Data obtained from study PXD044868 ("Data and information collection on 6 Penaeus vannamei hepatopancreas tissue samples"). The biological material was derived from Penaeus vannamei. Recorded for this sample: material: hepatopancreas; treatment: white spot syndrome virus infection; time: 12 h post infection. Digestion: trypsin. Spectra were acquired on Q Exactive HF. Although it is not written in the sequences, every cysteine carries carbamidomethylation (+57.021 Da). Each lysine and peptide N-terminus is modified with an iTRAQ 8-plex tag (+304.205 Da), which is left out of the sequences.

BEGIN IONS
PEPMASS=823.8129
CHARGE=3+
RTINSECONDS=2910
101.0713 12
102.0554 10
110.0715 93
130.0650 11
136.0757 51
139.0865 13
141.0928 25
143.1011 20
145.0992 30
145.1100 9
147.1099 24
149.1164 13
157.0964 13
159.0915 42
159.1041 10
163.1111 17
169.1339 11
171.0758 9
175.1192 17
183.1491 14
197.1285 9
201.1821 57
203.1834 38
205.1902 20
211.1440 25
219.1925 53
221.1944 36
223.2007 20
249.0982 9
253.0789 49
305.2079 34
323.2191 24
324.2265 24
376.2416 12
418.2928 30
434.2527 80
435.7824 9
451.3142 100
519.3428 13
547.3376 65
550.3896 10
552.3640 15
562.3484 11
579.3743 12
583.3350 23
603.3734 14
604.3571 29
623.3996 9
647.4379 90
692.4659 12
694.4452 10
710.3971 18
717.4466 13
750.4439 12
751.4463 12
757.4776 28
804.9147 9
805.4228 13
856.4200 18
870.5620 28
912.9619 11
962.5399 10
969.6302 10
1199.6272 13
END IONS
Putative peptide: EIPLIVTSIGDDQHPVK
Confidence in the match: very strong
Formula: C97[13C]14H185N27[15N]2O33
Monoisotopic mass: 2468.4100 Da
Backbone bonds with an ion: 9 of 16
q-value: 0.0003
Precursor neutral mass: 2468.417 Da
Residues the ladder does not order: P3-L4, T7-I9, G10-H14
Fragment annotation: Imm-Q at 101.0713 | Imm-E at 102.0554 | Imm-H at 110.0715 | y3^2 at 324.2265 | b1 at 434.2527 | y1 at 451.3142 | a2 at 519.3428 | b2 at 547.3376 | y2 at 550.3896 | y3 at 647.4379 | b4 at 757.4776 | b5 at 870.5620 | b6 at 969.6302 | y8 at 1199.6272